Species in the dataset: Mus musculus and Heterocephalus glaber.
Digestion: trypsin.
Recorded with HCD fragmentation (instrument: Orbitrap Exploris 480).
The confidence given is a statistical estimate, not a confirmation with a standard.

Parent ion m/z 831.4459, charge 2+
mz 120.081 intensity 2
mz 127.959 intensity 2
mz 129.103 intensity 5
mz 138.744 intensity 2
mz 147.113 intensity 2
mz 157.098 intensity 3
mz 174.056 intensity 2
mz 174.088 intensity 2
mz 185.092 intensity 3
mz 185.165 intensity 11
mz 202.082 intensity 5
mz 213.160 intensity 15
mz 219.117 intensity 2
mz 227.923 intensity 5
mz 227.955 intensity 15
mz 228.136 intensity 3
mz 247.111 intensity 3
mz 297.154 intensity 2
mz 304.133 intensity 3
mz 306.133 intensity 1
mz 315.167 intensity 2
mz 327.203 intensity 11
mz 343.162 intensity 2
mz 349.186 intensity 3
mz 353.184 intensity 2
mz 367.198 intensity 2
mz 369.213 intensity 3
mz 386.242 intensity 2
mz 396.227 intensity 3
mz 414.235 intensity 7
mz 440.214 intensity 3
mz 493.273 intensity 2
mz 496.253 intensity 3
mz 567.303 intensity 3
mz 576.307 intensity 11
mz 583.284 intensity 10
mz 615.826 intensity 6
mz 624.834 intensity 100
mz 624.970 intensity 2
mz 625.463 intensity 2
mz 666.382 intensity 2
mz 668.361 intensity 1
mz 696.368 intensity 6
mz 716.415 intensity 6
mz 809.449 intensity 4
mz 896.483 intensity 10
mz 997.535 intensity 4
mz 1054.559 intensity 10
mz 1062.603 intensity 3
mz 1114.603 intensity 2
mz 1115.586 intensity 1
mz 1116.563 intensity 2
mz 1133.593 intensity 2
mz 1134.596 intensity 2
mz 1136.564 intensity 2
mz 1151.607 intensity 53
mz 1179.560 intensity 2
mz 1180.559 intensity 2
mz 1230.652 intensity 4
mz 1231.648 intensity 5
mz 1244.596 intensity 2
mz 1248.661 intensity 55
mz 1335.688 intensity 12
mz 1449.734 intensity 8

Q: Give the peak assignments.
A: y(3)+ 349.186 | y(4)+ 496.253 | y(5)+ 583.284 | y(6)+ 696.368 | y(7)+ 809.449 | y(8)+ 896.483 | y(9)+ 997.535 | y(10)+ 1054.559 | y(11)+ 1151.607 | y(11)++ 576.307 | y(12)+ 1248.661 | y(12)++ 624.834 | y(13)+ 1335.688 | y(14)+ 1449.734 | b(2)+ 213.160 | b(3)+ 327.203 | b(4)+ 414.235 | y(11)-H2O+ 1133.593 | y(11)-H2O++ 567.303 | y(12)-H2O+ 1230.652 | y(12)-H2O++ 615.826 | b(4)-H2O+ 396.227 | b(5)-H2O+ 493.273 | a(2)+ 185.165 | a(4)+ 386.242 | int SP-CO 157.098 | int NS-CO 174.088 | int SP 185.092 | int NS 202.082 | int LN 228.136 | int LNS-H2O 297.154 | int LNS 315.167 | int PGTS 343.162 | int PPGT 353.184 | int PPGTS 440.214 | imm(F) 120.081 | y(11)-H2O+ iso1 1134.596 | y(12)-H2O+ iso1 1231.648

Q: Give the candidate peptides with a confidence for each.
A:
1) VLNSPPGTSLISFSSR (prob. 99%)